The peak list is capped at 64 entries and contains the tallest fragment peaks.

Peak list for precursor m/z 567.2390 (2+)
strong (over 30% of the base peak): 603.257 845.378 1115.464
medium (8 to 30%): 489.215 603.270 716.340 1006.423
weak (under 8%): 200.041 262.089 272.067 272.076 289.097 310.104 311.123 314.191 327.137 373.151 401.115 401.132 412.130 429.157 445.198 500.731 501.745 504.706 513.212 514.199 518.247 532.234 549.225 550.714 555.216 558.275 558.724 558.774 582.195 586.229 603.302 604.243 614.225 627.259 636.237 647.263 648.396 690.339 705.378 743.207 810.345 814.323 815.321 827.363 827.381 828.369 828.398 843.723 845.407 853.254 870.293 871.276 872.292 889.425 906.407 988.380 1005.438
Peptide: QC[+57.0215]EINY[+79.9663]VK (99%)
Monoisotopic mass: 1132.4624 Da | Mass error: +0.9 ppm | Protein's organism: Homo sapiens | Observed mass: 1132.463 Da | Order not fixed by the main ion series: Q1-C2, Y6-K8
What each peak is: 845.378 y6 | 603.257 y4 | 716.340 y5 | 489.215 y3 | 401.115 b3-17 | 518.247 parent-98^2 | 586.229 y4-17 | 627.259 b5-18 | 870.293 b6-18 | 514.199 b4-17 | 871.276 b6-17 | 558.724 parent-17^2 | 827.363 y6-18 | 272.067 b2-17 | 289.097 b2 | 513.212 b4-18 | 988.380 y7-17

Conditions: The specimen is from Homo sapiens. Experimental condition: strain: HEK293T; material: cell lysate; extract: TiO2 phosphopeptide enrichment. Digest: trypsin.